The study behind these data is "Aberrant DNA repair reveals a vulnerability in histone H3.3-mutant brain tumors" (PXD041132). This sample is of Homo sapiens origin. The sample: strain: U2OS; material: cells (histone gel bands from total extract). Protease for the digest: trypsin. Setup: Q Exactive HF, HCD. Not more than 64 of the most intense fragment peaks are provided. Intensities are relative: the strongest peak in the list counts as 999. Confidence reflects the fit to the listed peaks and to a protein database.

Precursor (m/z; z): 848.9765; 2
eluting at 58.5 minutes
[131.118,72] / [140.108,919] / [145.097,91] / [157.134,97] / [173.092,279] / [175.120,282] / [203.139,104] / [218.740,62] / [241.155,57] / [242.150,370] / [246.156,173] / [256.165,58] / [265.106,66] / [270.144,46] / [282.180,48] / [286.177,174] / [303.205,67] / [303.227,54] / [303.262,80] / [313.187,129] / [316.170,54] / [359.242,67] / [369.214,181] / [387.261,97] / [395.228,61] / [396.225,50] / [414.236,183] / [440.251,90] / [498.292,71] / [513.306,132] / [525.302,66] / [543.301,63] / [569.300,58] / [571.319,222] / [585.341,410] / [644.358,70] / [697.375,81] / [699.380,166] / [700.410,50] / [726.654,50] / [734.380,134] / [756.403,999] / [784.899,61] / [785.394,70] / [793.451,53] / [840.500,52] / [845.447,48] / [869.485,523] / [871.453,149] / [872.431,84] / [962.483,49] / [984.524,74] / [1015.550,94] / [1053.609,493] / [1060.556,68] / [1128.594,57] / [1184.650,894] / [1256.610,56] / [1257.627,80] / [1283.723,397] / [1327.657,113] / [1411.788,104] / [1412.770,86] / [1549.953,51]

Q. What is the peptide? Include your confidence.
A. TALQVMK[+56.0262]LGNPEIAR
Match confidence: 0.90
Not ruled out: none in contention

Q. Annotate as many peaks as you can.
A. 145.097 (a2); 173.092 (b2); 175.120 (y1); 242.150 (int LQ); 246.156 (y2); 286.177 (b3); 313.187 (int ALQ); 316.170 (int MK[+56.0262]); 359.242 (y3); 396.225 (b4-H2O); 414.236 (b4); 513.306 (b5); 543.301 (int QVMK[+56.0262]); 585.341 (y5); 699.380 (y6); 756.403 (y7); 869.485 (y8); 1053.609 (y9); 1184.650 (y10); 1283.723 (y11); 1411.788 (y12)

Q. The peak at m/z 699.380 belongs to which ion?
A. The peak at m/z 699.380 is y6: the last 6 residues (NPEIAR), charge 1+.

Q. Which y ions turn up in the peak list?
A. y1, y2, y3, y5, y6, y7, y8, y9, y10, y11 and y12.

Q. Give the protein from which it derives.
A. Cyclin-dependent kinase 4 inhibitor C (CDKN2C, P42773), residues 40 to 54.